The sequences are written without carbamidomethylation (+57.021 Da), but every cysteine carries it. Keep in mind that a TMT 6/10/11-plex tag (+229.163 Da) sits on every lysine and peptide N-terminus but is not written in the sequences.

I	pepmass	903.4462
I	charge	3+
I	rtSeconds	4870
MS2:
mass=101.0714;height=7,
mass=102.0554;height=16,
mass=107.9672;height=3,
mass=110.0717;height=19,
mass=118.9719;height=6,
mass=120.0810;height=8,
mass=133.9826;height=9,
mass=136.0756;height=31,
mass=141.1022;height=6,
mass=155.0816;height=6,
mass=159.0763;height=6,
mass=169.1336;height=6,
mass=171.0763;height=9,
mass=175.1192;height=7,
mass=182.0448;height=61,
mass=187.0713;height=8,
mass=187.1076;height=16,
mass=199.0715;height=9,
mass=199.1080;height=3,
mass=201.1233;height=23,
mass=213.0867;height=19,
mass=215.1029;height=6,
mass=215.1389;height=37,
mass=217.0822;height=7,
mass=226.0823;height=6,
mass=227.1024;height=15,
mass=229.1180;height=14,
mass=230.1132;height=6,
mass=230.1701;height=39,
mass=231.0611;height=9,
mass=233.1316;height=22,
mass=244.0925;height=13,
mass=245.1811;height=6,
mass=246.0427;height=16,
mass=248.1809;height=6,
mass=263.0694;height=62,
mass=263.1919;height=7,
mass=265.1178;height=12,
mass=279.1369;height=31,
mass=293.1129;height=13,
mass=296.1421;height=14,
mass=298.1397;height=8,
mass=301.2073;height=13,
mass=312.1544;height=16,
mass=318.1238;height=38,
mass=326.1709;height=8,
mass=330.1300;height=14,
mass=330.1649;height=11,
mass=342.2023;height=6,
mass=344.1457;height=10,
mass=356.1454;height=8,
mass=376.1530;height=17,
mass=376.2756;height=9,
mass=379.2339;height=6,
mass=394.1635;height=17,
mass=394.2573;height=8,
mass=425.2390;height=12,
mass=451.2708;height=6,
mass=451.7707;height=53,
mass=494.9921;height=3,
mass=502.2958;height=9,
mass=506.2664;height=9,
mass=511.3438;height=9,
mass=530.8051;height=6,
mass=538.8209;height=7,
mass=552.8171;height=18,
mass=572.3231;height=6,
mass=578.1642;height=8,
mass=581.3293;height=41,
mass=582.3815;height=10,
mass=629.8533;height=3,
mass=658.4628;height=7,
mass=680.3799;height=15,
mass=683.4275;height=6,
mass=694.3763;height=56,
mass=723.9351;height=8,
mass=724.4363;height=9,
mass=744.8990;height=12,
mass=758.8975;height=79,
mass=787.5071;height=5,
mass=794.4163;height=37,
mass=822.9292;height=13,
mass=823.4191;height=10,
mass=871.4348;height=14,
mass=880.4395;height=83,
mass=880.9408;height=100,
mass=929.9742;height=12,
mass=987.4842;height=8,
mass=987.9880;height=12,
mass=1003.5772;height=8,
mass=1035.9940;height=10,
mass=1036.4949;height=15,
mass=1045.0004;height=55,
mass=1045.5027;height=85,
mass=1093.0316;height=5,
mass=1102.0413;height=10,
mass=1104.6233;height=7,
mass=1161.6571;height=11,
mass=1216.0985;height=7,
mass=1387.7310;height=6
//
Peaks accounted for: 279.1369 y2 +M(ox)I, 394.1635 y3 +D, 301.2073 b1 +A, 658.4628 b2 +K, 787.5071 b3 +E, 394.2573 b3²⁺, 451.7707 b4²⁺ +D, 1003.5772 b5 +T, 502.2958 b5²⁺, 1104.6233 b6 +T, 552.8171 b6²⁺, 1161.6571 b7 +G, 581.3293 b7²⁺, 629.8533 b8²⁺ +P, 694.3763 b9²⁺ +E, 758.8975 b10²⁺ +E, 794.4163 b11²⁺ +A, 822.9292 b12²⁺ +G, 880.4395 b13²⁺ +D, 929.9742 b14²⁺ +V, 987.4842 b15²⁺ +D, 1045.0004 b16²⁺ +D, 215.1389 y2-CH4SO, 330.1649 y3-CH4SO, 376.1530 y3-H2O, 572.3231 b7-H2O²⁺, 871.4348 b13-H2O²⁺, 1035.9940 b16-H2O²⁺, 1036.4949 b16-NH3²⁺, 1093.0316 b17-NH3²⁺, 244.0925 internal AGD, 330.1300 internal EEA, 342.2023 internal DLL, 344.1457 internal DDL, 356.1454 internal PEE, 102.0554 immonium E, 230.1701 intact tag, 880.9408 b13²⁺ iso1, 987.9880 b15²⁺ iso1, 1045.5027 b16²⁺ iso1
Proposed sequence: AKEDTTGPEEAGDVDDLLDM(ox)I [0.99]
Elemental formula: C108[13C]8H188N24[15N]2O45S
Precursor mass error: +0.6 ppm
Organism: Mus musculus
Order not fixed by the main ion series: M20-I21

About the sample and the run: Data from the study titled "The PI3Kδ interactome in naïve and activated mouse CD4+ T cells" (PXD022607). The sample was obtained from Mus musculus. Sample conditions: material: CD4+ T cell blasts; extract: streptavidin affinity purification; mixed: p110δ-AviTag vs control pull-down, unstimulated vs TCR-stimulated. The protein sample was treated with trypsin for digestion. The spectra come from Q Exactive Plus, and fragmentation was by HCD.